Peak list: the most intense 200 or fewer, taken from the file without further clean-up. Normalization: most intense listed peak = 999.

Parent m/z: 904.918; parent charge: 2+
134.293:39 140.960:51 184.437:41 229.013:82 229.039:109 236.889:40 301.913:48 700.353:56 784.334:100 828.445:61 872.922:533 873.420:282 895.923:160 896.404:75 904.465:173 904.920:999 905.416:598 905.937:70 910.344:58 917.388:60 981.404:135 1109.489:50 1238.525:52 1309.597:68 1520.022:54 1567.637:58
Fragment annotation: 910.34 [y8], 981.40 [y9], 1109.49 [y10], 1238.53 [y11], 1567.64 [y14], 784.33 [y14++], 700.35 [b6], 828.45 [b7], 872.92 [p-CH4SO++], 895.92 [p-H2O++], 896.40 [p-NH3++], 904.92 [p++], 873.42 [p-CH4SO++ 13C], 905.42 [p++ 13C]
Call: KLEEAEKAADESERGM(ox) - strong
Mods: oxidation on M16; Calculated mass: 1807.8258 Da; Intensity explained: 79%

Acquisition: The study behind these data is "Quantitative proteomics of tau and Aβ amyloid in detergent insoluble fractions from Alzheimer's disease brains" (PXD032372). The sample was sourced from Homo sapiens. The sample: material: frontal cortex; clinical group: Alzheimer's disease. The peptides result from digestion with Lys-N. Data were collected with HCD fragmentation on Orbitrap Eclipse.